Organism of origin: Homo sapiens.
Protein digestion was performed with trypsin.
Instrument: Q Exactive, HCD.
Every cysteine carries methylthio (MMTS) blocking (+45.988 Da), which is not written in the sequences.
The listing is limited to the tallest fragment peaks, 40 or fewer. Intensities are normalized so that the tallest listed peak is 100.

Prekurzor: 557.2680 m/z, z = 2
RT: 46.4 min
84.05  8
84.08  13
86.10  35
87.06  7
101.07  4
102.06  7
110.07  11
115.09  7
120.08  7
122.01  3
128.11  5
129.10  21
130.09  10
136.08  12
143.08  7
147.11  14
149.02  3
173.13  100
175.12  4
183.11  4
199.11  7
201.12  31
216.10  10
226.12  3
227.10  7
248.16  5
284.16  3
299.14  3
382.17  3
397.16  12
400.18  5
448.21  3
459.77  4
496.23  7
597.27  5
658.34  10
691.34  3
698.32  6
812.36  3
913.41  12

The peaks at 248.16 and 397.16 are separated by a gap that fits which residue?
The distance between the peaks is 149.00, which fits the residue mass of cysteine (C) with methylthio (MMTS) blocking, 149.00.

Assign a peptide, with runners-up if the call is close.
SITNTTVCTK
Estimated confidence: near certain

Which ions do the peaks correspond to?
84.08 = K-NH3 immonium; 86.10 = L/I immonium; 87.06 = N immonium; 129.10 = y1-H2O+; 130.09 = y1-NH3+; 147.11 = y1+; 173.13 = a2+; 183.11 = b2-H2O+; 201.12 = b2+; 216.10 = TN internal; 248.16 = y2+; 284.16 = b3-H2O+; 397.16 = y3+; 448.21 = y8-H2O++; 496.23 = y4+; 597.27 = y5+; 698.32 = y6+; 812.36 = y7+; 913.41 = y8+

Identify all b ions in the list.
b2.